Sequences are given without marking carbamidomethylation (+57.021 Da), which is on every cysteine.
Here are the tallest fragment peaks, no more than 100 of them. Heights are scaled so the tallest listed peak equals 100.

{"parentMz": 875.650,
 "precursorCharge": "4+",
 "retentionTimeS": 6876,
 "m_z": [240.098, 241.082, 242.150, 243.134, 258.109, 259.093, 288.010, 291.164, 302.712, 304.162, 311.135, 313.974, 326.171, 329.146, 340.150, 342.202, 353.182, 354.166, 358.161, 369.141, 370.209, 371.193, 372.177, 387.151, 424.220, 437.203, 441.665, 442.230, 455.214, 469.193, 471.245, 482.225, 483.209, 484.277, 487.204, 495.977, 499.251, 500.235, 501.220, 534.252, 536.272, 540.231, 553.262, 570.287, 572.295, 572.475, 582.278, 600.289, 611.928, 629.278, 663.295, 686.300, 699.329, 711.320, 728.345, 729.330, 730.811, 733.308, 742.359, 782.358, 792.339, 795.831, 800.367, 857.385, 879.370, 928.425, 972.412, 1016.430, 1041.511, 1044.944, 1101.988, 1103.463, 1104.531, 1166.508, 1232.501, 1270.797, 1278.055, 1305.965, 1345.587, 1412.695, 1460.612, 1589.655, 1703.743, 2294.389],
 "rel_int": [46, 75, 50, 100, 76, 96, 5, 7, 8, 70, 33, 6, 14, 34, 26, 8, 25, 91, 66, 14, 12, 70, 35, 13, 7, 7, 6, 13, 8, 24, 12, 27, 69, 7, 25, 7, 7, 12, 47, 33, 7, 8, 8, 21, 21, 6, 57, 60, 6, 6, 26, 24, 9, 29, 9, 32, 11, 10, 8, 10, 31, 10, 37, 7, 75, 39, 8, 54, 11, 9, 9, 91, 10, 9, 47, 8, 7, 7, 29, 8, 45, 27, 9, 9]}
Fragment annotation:
304.162 y2 +ER
534.252 y4 +TE
663.295 y5 +E
792.339 y6 +E
879.370 y7 +S
1016.430 y8 +H
1103.463 y9 +S
1232.501 y10 +E
1345.587 y11 +L
1460.612 y12 +D
730.811 y12^2+
1589.655 y13 +E
1044.944 y17^2+
243.134 b2 +EI
372.177 b3 +E
501.220 b4 +E
600.289 b5 +V
729.330 b6 +E
800.367 b7 +A
928.425 b8 +Q
1041.511 b9 +L
354.166 b3-18
483.209 b4-18
582.278 b5-18
711.320 b6-18
782.358 b7-18
572.295 a5
240.098 int. QE-18
241.082 int. EE-18
242.150 int. QL
258.109 int. QE
259.093 int. EE
311.135 int. EAQ-18
329.146 int. EAQ
340.150 int. EEV-18
353.182 int. LQE-18
358.161 int. EEV
369.141 int. EQE-18
370.209 int. QLQ
371.193 int. LQE
387.151 int. EQE
442.230 int. EAQL
471.245 int. IEEV
484.277 int. LQEL
487.204 int. EEVE
499.251 int. QLQE
500.235 int. QELE
Candidates:
1) EIEEVEAQLQELEQELEDLESHSEETEER (confident)
Modifications: none
Chemical formula: C144H227N37O64
Share of listed intensity explained: 84%
Stretches of unproven order: E1-I2, Q10-L12, E13-L16, T26-E27, E28-R29

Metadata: Protein digestion was performed with trypsin. For these measurements the instrument was Q Exactive.